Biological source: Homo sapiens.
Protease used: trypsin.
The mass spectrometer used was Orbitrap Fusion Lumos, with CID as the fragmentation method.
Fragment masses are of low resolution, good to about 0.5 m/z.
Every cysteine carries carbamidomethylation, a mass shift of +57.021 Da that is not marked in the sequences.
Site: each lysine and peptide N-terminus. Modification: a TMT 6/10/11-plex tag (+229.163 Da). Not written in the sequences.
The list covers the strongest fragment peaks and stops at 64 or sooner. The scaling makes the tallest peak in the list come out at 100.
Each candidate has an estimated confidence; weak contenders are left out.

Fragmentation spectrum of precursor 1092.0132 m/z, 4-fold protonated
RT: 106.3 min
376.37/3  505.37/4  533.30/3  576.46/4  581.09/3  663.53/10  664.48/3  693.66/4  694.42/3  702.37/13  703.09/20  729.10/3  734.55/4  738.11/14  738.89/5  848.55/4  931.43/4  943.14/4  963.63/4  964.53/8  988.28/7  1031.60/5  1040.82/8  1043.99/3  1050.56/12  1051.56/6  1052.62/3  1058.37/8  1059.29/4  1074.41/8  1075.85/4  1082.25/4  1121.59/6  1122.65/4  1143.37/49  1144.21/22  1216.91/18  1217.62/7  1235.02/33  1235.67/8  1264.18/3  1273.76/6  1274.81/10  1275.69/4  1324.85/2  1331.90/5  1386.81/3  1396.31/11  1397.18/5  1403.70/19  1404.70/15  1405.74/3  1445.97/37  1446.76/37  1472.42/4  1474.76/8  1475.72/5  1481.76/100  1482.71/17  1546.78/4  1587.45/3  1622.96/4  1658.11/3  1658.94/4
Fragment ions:
* 376.37 = y1 +K
* 576.46 = y3 +AE
* 663.53 = y4 +S
* 734.55 = y5 +A
* 848.55 = y6 +N
* 963.63 = y7 +D
* 1050.56 = y8 +S
* 1121.59 = y9 +A
* 1403.70 = y12 +PNA
* 702.37 = y12^2
* 1474.76 = y13 +A
* 738.11 = y13^2
* 1040.82 = y18^2
* 533.30 = b3 +STD
* 1031.60 = b9
* 1273.76 = b11 +EL
* 943.14 = b17^2
* 1058.37 = b19^2 +DD
* 1143.37 = b21^2 +AV
* 1331.90 = b24^2 +FDD
* 1396.31 = b25^2 +E
* 1445.97 = b26^2 +V
* 1216.91 = b22^2 or y34^3
* 664.48 = y4 M+1
* 1051.56 = y8 M+1
* 1122.65 = y9 M+1
* 1404.70 = y12 M+1
* 1475.72 = y13 M+1
Best hit: STDSPGADAELPESAARDDAVFDDEVAPNAASDNASAEK selected as M+1
Certainty: very low, 35%
Runners-up: STDSPGADAELPESAAR(+0.98)DDAVFDDEVAPNAASDNASAEK [very low, 15%]
Neutral mass: 4364.024 Da (M+1 peak)